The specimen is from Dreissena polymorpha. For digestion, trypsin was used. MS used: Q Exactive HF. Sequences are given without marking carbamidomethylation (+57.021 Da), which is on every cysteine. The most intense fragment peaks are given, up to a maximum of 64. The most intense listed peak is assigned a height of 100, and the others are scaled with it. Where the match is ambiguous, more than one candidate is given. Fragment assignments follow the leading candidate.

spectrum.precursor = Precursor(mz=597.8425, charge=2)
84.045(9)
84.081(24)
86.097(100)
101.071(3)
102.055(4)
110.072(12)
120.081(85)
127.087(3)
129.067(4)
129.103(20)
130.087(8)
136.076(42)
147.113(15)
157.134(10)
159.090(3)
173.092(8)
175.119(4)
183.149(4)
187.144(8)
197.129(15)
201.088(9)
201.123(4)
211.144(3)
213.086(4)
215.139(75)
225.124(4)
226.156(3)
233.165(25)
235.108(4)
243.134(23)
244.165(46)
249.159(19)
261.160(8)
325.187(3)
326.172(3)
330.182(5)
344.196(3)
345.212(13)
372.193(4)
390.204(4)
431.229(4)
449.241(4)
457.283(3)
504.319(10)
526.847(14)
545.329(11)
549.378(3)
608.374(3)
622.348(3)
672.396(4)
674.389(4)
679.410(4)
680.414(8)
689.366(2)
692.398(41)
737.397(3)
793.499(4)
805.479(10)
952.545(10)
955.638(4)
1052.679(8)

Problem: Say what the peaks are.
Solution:
- 147.113: y1
- 244.165: y2
- 345.212: y3
- 545.329: y5
- 692.398: y6
- 805.479: y7
- 952.545: y8
- 243.134: b2
- 390.204: b3
- 737.397: b6
- 129.103: y1-18
- 130.087: y1-17
- 226.156: y2-18
- 674.389: y6-18
- 225.124: b2-18
- 372.193: b3-18
- 102.055: a1
- 215.139: a2
- 201.123: int(SL)
- 233.165: int(IF-28)
- 235.108: int(FS)
- 261.160: int(IF)
- 449.241: int(FSLT)
- 84.045: immonium E-18
- 84.081: immonium K-17
- 86.097: immonium L/I
- 120.081: immonium F

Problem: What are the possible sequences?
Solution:
* EIFIFSLTPK (confidence 99%)

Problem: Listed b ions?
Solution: b2, b3 and b6.

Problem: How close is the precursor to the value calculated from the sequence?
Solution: Since the calculated m/z is 597.8421, the error works out to +0.7 ppm.